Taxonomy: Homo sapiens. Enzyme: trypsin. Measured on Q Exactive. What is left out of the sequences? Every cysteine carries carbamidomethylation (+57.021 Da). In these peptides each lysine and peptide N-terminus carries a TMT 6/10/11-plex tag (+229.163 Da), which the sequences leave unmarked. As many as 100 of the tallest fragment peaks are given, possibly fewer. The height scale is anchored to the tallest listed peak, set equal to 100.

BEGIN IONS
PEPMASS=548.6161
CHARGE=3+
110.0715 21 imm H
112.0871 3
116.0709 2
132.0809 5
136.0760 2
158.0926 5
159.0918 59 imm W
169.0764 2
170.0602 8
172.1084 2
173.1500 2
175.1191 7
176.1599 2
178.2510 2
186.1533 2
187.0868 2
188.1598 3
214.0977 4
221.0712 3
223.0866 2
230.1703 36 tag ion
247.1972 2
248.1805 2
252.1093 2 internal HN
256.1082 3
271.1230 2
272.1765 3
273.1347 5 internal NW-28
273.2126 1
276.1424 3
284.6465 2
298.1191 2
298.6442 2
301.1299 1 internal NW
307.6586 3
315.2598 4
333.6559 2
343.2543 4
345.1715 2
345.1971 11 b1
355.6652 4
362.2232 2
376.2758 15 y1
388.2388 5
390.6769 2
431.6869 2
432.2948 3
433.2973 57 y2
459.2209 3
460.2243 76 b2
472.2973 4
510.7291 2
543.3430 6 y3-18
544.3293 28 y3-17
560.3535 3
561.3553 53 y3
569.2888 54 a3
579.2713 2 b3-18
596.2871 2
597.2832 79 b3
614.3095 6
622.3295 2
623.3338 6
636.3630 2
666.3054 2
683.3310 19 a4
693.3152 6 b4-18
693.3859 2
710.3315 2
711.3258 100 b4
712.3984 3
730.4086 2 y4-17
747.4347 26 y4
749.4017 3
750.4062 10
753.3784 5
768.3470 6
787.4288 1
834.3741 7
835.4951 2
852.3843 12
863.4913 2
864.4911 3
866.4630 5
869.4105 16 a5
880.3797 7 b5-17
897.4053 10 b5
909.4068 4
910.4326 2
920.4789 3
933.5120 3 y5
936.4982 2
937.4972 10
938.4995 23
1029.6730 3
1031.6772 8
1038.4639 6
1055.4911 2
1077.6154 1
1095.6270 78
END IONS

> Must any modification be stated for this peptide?
No, none to report.

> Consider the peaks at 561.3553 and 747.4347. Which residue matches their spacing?
The gap is 186.0794, which matches tryptophan (W), residue mass 186.0793.

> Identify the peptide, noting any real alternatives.
DDHNWWQGK
ID confidence: almost certain, 99%
Alternatives: none

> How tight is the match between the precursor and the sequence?
The computed m/z is 548.6159; the error is therefore +0.4 ppm.

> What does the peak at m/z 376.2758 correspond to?
Identity of m/z 376.2758: y1 - the last residue (K), charge 1+.

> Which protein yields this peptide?
Peripheral plasma membrane protein CASK (CASK, O14936), residues 652 to 660.